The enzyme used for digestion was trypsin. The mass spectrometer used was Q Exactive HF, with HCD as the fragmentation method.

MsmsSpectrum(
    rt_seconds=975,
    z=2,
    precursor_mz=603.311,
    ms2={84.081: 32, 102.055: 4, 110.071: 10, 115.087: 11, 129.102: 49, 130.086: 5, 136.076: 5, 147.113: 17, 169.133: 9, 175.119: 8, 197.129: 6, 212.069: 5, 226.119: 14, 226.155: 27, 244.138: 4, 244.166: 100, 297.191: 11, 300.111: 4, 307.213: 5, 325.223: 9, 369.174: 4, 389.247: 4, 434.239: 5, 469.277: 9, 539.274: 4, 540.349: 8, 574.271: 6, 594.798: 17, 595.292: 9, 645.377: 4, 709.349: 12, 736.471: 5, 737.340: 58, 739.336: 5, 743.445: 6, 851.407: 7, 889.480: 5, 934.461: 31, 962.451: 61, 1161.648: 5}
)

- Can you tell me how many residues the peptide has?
  10 residues in total.

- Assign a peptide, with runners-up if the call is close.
  C[Carbamidomethyl]RVTGYPQPK, 99%

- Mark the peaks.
  imm. K-NH3 at 84.081, y1-H2O at 129.102, y1-NH3 at 130.086, imm. Y at 136.076, y1 at 147.113, internal PQ at 226.119, y2-H2O at 226.155, y2 at 244.166, b2-NH3 at 300.111, b6++ at 369.174, y4 at 469.277, b5 at 574.271, parent-NH3++ at 594.798, a6 at 709.349, b6 at 737.340, y8 at 889.480, a8 at 934.461, b8 at 962.451

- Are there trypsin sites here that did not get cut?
  Missed sites: 1, after R2.

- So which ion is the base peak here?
  The ion y2 gives the peak at m/z 244.166; it corresponds to the last 2 residues (PK), charge 1+.